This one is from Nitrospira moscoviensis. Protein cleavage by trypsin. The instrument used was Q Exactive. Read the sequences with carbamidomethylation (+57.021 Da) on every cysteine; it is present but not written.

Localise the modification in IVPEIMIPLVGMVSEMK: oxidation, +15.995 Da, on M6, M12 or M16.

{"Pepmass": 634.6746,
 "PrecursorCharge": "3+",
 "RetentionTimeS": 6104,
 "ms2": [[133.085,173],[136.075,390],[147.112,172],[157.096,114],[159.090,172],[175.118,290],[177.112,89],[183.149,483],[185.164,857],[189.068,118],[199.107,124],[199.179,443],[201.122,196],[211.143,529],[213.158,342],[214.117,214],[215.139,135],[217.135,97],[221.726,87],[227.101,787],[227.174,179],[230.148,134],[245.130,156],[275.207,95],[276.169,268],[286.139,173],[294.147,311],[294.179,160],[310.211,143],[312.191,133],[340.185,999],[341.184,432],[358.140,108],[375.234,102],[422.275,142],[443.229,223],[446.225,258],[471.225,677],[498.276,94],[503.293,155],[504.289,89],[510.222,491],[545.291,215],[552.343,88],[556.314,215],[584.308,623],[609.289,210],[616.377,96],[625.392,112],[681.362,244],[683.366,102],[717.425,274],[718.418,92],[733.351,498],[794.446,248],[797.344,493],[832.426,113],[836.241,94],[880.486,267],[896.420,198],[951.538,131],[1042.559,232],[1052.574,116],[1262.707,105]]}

M16 bears the modification, and the peptide is IVPEIMIPLVGMVSEM[Oxidation]K. The fragment evidence, y2 at 294.147, y4 at 510.222 and y5 at 609.289, agrees with M16 but not with M12. y2 at 294.147, y4 at 510.222 and y7 at 797.344 can be matched with the modification on M16, but not with it on M6.

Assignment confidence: 99%
Assignments: y1 147.112, a2 185.164, b2 213.158, y2-CH4SO 230.148, y2 294.147, b3 310.211, int PEI 340.185, y4-CH4SO 446.225, int PEIM 471.225, int PLVGM 498.276, y4 510.222, y5-CH4SO 545.291, b5 552.343, int PEIMI 584.308, y5 609.289, int PEIMIP 681.362, b6 683.366, y7-CH4SO 733.351, y7 797.344, y8 896.420, y10-CH4SO 1042.559